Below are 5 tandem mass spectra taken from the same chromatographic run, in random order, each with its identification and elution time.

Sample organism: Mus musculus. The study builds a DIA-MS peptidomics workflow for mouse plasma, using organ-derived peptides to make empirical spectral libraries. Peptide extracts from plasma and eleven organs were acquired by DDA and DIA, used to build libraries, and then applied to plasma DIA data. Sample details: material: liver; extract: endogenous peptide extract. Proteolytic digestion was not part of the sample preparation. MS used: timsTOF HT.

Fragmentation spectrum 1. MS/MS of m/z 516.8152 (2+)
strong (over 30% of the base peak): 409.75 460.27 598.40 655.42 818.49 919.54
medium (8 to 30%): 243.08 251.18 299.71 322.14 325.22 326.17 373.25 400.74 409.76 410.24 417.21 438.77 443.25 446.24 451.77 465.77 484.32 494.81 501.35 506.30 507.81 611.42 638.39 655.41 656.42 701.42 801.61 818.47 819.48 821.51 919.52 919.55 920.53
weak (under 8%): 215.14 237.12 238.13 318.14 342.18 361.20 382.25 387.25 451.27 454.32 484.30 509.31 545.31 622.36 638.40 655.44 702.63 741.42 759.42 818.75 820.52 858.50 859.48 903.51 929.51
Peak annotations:
373.25: y3 +VVR
501.35: y4 +K
251.18: y4 2+
598.40: y5 +P
299.71: y5 2+
655.42: y6 +G
818.49: y7 +Y
409.75: y7 2+
919.54: y8 +T
460.27: y8 2+
215.14: b2 +IT
858.50: b8
484.32: y4-NH3
638.39: y6-NH3
451.27: y8-H2O 2+
451.77: y8-NH3 2+
417.21: b4-H2O
741.42: b7-H2O
507.81: p-H2O 2+
318.14: internal-YGP
322.14: internal-TYG
325.22: internal-PKV
446.24: internal-YGPK
Candidate: ITYGPKVVR, 99%
Eluted at 12.4 min

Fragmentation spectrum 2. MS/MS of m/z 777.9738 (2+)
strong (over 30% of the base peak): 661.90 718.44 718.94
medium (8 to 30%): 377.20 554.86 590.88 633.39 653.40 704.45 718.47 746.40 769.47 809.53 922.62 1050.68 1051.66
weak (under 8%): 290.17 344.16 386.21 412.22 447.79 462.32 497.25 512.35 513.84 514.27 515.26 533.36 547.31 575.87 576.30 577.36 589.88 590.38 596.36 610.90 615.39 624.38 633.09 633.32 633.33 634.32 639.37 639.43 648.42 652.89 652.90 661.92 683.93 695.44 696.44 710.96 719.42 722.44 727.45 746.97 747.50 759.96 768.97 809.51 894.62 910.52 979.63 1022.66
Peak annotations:
290.17: y3 +GLT
377.20: y4 +S
576.30: y7 +AGA
633.32: y8 +G
746.40: y9 +I
639.43: b5
809.53: b7 +AV
922.62: b8 +I
979.63: b9 +G
1050.68: b10 +A
589.88: b12 2+ +GA
633.39: b13 2+ +S
661.90: b14 2+ +G
718.44: b15 2+ +L
624.38: b13-H2O 2+
652.90: b14-H2O 2+
894.62: a8
768.97: p-H2O 2+
769.47: p-NH3 2+
590.38: b12 2+ iso1
718.94: b15 2+ iso1
Candidate: [+42.0106]-AKKRIAVIGAGASGLT, 99%
Eluted at 22.7 min

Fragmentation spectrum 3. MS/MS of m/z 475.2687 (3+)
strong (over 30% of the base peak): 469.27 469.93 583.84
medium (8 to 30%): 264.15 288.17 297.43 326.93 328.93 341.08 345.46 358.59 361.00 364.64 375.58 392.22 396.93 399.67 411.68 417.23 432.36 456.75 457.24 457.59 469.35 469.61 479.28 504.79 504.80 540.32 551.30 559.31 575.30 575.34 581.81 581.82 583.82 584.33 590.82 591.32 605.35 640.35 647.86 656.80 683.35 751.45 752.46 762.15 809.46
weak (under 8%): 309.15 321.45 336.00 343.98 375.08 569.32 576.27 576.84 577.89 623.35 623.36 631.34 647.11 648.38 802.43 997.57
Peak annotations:
623.35: y5
751.45: y6 +K
504.80: y8 2+ +KE
540.32: y9 2+ +A
583.84: y10 2+ +S
590.82: b10 2+
605.35: y5-H2O
392.22: b7-H2O 2+
456.75: b8-H2O 2+
457.24: b8-NH3 2+
581.82: b10-H2O 2+
469.27: p-H2O 3+
Candidate: EKSAKEKELHPK, 99%
Eluted at 1.9 min

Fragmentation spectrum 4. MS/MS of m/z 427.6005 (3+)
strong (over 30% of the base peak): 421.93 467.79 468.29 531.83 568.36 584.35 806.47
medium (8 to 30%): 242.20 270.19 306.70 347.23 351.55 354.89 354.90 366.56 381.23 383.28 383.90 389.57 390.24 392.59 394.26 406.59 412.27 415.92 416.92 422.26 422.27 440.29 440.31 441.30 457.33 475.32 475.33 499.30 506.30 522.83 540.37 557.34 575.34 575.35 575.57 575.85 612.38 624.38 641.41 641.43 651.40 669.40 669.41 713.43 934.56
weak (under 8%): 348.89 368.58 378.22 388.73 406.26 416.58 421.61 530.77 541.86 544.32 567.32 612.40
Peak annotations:
347.23: y3 +KSL
475.33: y4 +K
612.38: y5 +H
306.70: y5 2+
713.43: y6 +T
506.30: y9 2+ +LGQ
270.19: b2 +RI
383.28: b3 +L
440.29: b4 +G
568.36: b5 +Q
669.40: b6 +T
806.47: b7 +H
934.56: b8 +K
467.79: b8 2+
531.83: b9 2+ +K
575.34: b10 2+ +S
651.40: b6-H2O
522.83: b9-H2O 2+
242.20: a2
641.41: a6
421.93: p-NH3 3+
394.26: internal-HKK
575.85: b10 2+ iso1
Candidate: RILGQTHKKSL, 99%
Eluted at 5.8 min

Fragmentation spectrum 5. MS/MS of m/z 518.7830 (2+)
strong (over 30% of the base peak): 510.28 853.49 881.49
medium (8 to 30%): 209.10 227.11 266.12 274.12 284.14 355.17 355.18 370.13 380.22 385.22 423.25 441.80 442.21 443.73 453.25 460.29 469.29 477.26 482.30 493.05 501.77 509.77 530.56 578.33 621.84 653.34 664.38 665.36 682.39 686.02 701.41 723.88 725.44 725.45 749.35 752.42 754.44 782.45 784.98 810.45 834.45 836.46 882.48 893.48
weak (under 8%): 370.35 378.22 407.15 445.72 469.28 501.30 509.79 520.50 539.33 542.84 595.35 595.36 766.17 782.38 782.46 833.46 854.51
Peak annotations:
227.11: y2 +AH
284.14: y3 +G
355.18: y4 +A
442.21: y5 +S
385.22: b3 +RVE
595.36: b5 +PL
682.39: b6 +S
810.45: b8 +AG
881.49: b9 +A
266.12: y3-H2O
578.33: b5-NH3
664.38: b6-H2O
665.36: b6-NH3
782.46: a8
853.49: a9
509.77: p-H2O 2+
Candidate: RVEPLSAGAH, 99%
Eluted at 8.7 min